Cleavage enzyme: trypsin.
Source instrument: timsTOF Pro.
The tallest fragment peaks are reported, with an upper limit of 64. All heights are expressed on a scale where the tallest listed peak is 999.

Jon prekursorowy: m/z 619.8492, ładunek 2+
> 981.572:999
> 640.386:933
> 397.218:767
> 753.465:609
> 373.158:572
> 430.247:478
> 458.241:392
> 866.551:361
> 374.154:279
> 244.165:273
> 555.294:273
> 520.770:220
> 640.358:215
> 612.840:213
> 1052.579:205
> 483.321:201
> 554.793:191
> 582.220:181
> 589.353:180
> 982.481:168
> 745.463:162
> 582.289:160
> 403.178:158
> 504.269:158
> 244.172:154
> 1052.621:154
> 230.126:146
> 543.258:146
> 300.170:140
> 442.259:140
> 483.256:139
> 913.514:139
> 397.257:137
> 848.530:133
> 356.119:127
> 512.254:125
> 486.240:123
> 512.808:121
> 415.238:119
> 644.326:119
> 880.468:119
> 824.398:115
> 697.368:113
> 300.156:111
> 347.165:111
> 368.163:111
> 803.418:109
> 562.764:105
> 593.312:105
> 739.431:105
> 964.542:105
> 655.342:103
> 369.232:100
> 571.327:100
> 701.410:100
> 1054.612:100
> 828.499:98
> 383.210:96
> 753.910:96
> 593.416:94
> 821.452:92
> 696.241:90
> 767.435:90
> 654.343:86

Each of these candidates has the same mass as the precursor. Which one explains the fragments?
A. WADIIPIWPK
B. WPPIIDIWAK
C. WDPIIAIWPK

WADIIPIWPK (A). Totals of matched b and y ions: 9 for A, 1 for B and 4 for C.

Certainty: confident
Ions assigned: 244.165 is y2+ +PK; 430.247 is y3+ +W; 640.386 is y5+ +PI; 753.465 is y6+ +I; 866.551 is y7+ +I; 981.572 is y8+ +D; 1052.621 is y9+ +A; 373.158 is b3+ +WAD; 486.240 is b4+ +I; 964.542 is y8-NH3+; 230.126 is a2+; 458.241 is a4+; 300.156 is internal ADI